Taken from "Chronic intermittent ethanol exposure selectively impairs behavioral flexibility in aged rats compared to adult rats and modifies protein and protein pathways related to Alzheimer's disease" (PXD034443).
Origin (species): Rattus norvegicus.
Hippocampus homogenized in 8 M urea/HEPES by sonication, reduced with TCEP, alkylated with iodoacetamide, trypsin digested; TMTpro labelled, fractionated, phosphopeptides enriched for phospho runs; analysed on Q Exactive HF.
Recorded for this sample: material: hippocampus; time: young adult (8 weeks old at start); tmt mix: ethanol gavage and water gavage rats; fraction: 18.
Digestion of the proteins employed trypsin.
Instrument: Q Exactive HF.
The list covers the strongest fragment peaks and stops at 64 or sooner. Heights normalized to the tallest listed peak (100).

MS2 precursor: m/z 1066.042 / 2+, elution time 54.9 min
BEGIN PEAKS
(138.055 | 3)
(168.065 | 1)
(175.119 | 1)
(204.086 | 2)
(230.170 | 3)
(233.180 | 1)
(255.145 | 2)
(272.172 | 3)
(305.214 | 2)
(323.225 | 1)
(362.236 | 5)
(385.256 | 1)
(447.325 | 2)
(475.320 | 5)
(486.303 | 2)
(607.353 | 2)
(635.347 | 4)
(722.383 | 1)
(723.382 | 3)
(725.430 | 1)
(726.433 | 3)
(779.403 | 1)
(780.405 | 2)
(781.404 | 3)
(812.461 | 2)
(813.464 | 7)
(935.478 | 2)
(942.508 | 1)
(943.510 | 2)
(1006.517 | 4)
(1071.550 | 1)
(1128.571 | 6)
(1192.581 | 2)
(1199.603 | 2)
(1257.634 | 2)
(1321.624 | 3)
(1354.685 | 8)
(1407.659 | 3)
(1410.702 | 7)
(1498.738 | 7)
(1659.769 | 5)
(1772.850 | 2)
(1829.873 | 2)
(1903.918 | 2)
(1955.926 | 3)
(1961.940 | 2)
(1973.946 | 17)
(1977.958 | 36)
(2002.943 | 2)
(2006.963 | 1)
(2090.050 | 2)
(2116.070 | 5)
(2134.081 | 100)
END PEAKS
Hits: {"(+304.21)-GLC(+57.02)SGPGAGEESPAATLPR": "highly likely"}
Elemental formula: C83[13C]7H148N24[15N]2O31S; Theoretical neutral mass: 2130.0700 Da; Cleavages seen: 11 of 18; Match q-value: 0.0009; Protein match: Membrane-associated progesterone receptor component 2 (Pgrmc2, Q5XIU9); Residues: 73-91; Species: Rattus norvegicus
Assignments: y1 (175.119); y2-17 (255.145); y2 (272.172); tag ion (305.214); b1 (362.236); y3 (385.256); a2 (447.325); b2 (475.320); y4 (486.303); a3 (607.353); b3 (635.347); b4 (722.383); y7 (725.430); b5 (779.403); y8 (812.461)